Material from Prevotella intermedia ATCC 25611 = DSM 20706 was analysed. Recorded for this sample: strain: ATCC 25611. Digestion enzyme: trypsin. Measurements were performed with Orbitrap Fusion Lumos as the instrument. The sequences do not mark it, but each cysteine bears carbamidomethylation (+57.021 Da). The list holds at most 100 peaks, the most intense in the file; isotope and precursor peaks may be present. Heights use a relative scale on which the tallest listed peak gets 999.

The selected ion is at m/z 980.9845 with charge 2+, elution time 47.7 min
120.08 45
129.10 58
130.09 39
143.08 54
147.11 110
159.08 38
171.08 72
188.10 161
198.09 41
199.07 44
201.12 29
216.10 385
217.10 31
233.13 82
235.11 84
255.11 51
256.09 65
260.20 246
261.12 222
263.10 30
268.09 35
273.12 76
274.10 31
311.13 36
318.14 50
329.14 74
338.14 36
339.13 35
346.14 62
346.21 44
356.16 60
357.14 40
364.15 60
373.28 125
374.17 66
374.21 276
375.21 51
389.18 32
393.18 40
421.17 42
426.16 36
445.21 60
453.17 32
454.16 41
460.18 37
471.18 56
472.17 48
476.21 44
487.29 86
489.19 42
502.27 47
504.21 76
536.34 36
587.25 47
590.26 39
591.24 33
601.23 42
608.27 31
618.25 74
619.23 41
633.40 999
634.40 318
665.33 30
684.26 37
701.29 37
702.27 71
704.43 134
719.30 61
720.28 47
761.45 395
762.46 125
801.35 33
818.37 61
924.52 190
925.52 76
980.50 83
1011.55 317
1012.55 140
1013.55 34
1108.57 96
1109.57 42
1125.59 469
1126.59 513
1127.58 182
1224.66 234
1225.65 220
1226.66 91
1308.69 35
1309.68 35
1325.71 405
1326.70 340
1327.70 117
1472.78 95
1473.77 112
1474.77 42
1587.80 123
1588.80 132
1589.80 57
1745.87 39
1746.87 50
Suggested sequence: NTGTDFTVNSYGAPYILK (very strong)
Modified residues: none
Formula: C89H133N21O29
Intensity explained: 87%
Protein match: Uncharacterized protein (CTI18_03575, A0A2G8IAC2)
Organism: Prevotella intermedia
Measured neutral mass: 1959.954 Da
Marked peaks: 120.08 -> imm. F, 129.10 -> y1-H2O, 130.09 -> y1-NH3, 147.11 -> y1, 159.08 -> int TG, 188.10 -> a2, 198.09 -> b2-H2O, 199.07 -> b2-NH3, 201.12 -> int TV, 216.10 -> b2, 217.10 -> b2 isotope, 233.13 -> int PY-CO, 235.11 -> int DF-CO, 255.11 -> b3-H2O, 256.09 -> b3-NH3, 260.20 -> y2, 261.12 -> int PY, 263.10 -> int DF, 273.12 -> b3, 274.10 -> int GTD, 346.14 -> int TDF-H2O, 356.16 -> b4-H2O, 357.14 -> b4-NH3, 364.15 -> int TDF, 373.28 -> y3, 374.17 -> b4, 374.21 -> int PYI, 375.21 -> int PYI isotope, 389.18 -> int YGAP, 421.17 -> int GTDF, 471.18 -> b5-H2O, 472.17 -> b5-NH3, 487.29 -> int PYIL, 489.19 -> b5, 536.34 -> y4, 618.25 -> b6-H2O, 619.23 -> b6-NH3, 633.40 -> y5, 634.40 -> y5 isotope, 704.43 -> y6, 719.30 -> b7-H2O, 720.28 -> b7-NH3, 761.45 -> y7, 762.46 -> y7 isotope, 818.37 -> b8-H2O, 924.52 -> y8, 925.52 -> y8 isotope, 1011.55 -> y9, 1012.55 -> y9 isotope, 1013.55 -> y9 2nd isotope, 1108.57 -> y10-NH3, 1109.57 -> y10-NH3 isotope, 1125.59 -> y10, 1126.59 -> y10 isotope, 1127.58 -> y10 2nd isotope, 1224.66 -> y11, 1225.65 -> y11 isotope, 1226.66 -> y11 2nd isotope, 1308.69 -> y12-NH3, 1325.71 -> y12, 1326.70 -> y12 isotope, 1327.70 -> y12 2nd isotope, 1472.78 -> y13, 1473.77 -> y13 isotope, 1474.77 -> y13 2nd isotope, 1587.80 -> y14, 1588.80 -> y14 isotope, 1589.80 -> y14 2nd isotope, 1745.87 -> y16, 1746.87 -> y16 isotope